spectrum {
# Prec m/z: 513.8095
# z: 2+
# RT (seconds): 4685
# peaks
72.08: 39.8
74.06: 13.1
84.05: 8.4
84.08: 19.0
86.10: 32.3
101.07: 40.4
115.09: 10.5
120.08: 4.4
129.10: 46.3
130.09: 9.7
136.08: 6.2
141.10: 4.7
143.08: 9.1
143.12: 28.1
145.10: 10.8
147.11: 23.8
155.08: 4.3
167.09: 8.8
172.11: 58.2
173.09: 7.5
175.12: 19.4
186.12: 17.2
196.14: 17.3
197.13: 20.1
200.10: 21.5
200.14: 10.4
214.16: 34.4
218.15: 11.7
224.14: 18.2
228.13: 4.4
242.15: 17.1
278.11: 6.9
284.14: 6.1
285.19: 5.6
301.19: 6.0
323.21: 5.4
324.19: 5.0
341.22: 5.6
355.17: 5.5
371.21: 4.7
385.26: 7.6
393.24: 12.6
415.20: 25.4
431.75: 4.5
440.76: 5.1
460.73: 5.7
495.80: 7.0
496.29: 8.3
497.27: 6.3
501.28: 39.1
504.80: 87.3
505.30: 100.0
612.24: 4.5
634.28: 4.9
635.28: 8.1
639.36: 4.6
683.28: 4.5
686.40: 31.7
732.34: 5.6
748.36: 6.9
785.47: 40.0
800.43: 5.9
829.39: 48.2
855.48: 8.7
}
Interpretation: QLVGKPWAK
Estimated confidence: firm
Modifications: none
Chemical formula: C49H79N13O11
Theoretical neutral mass: 1025.6022 Da
Cleavages seen: 5 of 8
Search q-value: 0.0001
Order not fixed by the main ion series: Q1-L2, G4-K5, P6-W7
Peak identities: prec-NH3 2+ = 505.30; prec-H2O 2+ = 504.80; y1-H2O = 129.10; a1 = 101.07; y7 = 785.47; immonium V = 72.08; y4 = 501.28; a2 = 214.16; immonium L/I = 86.10; y6 = 686.40; y1 = 147.11; immonium K-NH3 = 84.08; b2-H2O = 224.14; internal-GK = 186.12; b2 = 242.15; y7 2+ = 393.24; y2 = 218.15; y2-H2O = 200.14; y1-NH3 = 130.09; immonium Q-NH3 = 84.05; internal-PW = 284.14; b3 = 341.22; internal-VGK = 285.19; internal-PWA = 355.17; b3-H2O = 323.21; b8 2+ = 440.76; b3-NH3 = 324.19; b8-H2O 2+ = 431.75

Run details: Sample conditions: organism: Synechococcus; treatment: cyanophage infection. Protein cleavage by trypsin. Fragmentation was carried out by HCD, with Q Exactive as the instrument.